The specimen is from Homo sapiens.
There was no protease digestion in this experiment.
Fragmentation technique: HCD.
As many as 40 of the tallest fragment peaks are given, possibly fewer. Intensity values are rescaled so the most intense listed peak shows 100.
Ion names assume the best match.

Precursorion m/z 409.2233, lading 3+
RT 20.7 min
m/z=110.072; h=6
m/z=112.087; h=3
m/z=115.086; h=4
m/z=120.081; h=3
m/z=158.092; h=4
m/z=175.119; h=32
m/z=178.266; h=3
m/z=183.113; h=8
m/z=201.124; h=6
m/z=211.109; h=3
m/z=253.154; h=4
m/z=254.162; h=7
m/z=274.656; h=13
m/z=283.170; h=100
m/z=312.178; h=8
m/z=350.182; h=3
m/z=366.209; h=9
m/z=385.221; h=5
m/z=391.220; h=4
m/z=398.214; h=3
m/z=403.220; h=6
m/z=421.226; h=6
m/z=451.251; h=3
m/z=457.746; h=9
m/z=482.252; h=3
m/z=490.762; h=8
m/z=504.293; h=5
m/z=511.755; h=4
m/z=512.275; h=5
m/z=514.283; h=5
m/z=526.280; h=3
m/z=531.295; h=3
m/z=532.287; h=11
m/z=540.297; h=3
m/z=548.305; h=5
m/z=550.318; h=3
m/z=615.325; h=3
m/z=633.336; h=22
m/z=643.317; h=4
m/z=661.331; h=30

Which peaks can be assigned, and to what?
| m/z | ion |
|---|---|
| 175.119 | y1 |
| 312.178 | y2 |
| 283.170 | y4++ |
| 421.226 | y6++ |
| 366.209 | y8+++ |
| 385.221 | b3 |
| 532.287 | b4 |
| 661.331 | b5 |
| 457.746 | b7++ |
| 526.280 | b8++ |
| 158.092 | y1-NH3 |
| 451.251 | y3-NH3 |
| 548.305 | y4-NH3 |
| 274.656 | y4-NH3++ |
| 490.762 | y7-NH3++ |
| 540.297 | y8-NH3++ |
| 211.109 | b2-H2O |
| 514.283 | b4-H2O |
| 643.317 | b5-H2O |
| 201.124 | a2 |
| 504.293 | a4 |
| 633.336 | a5 |
| 403.220 | parent-H2O+++ |
| 254.162 | internal PR |
| 391.220 | internal PRH |
| 110.072 | imm H |
| 112.087 | imm R-NH3 |
| 120.081 | imm F |

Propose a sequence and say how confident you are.
1) EVRFEPRHR | confident